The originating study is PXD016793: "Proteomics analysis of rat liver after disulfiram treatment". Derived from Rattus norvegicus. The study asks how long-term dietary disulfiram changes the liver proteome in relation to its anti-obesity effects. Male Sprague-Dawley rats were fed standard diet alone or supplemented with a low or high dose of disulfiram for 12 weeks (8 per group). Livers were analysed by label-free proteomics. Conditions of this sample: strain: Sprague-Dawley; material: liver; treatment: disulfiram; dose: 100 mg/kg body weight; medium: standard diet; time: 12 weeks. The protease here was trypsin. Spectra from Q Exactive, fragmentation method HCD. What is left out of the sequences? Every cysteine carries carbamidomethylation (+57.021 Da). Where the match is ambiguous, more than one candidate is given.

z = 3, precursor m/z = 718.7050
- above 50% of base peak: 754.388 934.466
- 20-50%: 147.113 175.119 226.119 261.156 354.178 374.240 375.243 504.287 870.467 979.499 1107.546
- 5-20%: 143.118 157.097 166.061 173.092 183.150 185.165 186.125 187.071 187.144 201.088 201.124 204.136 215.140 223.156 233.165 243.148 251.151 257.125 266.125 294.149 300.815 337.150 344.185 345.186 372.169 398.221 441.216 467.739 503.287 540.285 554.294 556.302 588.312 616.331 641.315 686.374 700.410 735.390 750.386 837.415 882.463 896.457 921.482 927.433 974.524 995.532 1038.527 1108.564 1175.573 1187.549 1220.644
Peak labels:
147.113  y1+
750.386  y6+
837.415  y7+
934.466  y8+
467.739  y8++
588.312  y10++
372.169  b3+
641.315  b6+
754.388  b7+
979.499  b9+
1107.546  b10+
1220.644  b11+
870.467  y8-CH4SO+
354.178  internal PQQ
554.294  internal PSQQL
ID: FSHPTALPQQIPSQQLM(+15.99)SK, very high, 99%
Modifications: oxidation on M17 | Chemical formula: C95H152N26O29S | Calculated monoisotopic mass: 2153.0939 Da | Backbone bonds with an ion: 9 of 18 | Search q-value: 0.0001 | Measured neutral mass: 2153.093 Da | Residues whose order the peaks leave open: F1-H3, P4-A6, P8-Q9, Q14-S18